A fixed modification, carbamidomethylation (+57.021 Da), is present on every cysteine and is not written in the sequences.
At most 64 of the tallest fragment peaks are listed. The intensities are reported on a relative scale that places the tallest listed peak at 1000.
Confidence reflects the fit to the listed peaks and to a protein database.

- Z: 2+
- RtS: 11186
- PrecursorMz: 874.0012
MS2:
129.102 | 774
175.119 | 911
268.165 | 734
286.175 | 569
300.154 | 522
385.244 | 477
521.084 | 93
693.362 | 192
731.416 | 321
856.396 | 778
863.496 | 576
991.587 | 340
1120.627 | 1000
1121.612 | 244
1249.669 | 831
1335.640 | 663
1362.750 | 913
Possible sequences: {"VSVVLEEKYLELAVR": "50%", "VSVVIEEKYLELAVR": "50%"}
Mass alone cannot separate the I and L versions.
Assignments under the best match: 175.119 is y1, 863.496 is y7, 991.587 is y8, 1120.627 is y9, 1249.669 is y10, 1362.750 is y11, 731.416 is y12²⁺, 286.175 is b3, 385.244 is b4, 268.165 is b3-H2O

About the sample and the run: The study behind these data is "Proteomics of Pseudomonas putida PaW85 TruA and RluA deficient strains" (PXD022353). Species sampled: Pseudomonas putida KT2440. The sample: strain: PaW85 (KT2440 isogenic); material: whole cells; genotype: truA deletion; medium: M9 glucose + casamino acids; time: mid-log phase. The protein sample was treated with trypsin for digestion. Measurements were performed with LTQ Orbitrap XL as the instrument.